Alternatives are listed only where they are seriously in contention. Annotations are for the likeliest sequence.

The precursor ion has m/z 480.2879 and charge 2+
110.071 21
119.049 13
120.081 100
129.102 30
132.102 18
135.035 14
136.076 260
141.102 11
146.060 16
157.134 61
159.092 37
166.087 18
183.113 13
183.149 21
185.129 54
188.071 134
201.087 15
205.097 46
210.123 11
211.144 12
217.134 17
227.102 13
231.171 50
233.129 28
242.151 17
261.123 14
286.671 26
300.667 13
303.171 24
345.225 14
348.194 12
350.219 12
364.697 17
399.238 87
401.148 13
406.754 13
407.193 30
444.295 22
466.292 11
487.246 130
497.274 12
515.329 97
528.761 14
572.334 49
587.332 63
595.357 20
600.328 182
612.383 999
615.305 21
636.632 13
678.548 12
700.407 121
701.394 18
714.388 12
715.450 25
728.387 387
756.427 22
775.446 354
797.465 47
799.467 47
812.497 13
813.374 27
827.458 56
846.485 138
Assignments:
y1 +L: 132.102
y3 +RG: 345.225
y4 +V: 444.295
y5 +A: 515.329
y6 +P: 612.383
y7 +Y: 775.446
y8 +A: 846.485
b2 +IA: 185.129
b3 +Y: 348.194
y6-NH3: 595.357
a2: 157.134
int. YP-CO: 233.129
int. YP: 261.123
immonium Y: 136.076
Proposed peptide: IAYPAVRGL
Assignment confidence: 0.99
Precursor mass error: +1.3 ppm
Intensity explained: 50%
Bond coverage: 7 of 8
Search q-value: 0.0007
Protein's organism: Homo sapiens
Observed mass: 958.561 Da

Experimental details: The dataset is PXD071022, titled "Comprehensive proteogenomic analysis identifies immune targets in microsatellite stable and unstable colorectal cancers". The origin of the sample is Homo sapiens. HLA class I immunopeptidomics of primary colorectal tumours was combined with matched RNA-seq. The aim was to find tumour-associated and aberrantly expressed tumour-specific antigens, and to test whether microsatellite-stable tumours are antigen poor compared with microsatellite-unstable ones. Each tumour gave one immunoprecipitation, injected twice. Sample conditions: material: primary tumor tissue (colon); clinical group: colorectal adenocarcinoma; extract: HLA class I peptides (W6/32 immunoprecipitation). The peptides went into the measurement without being digested by a protease. Which instrument? Orbitrap Ascend.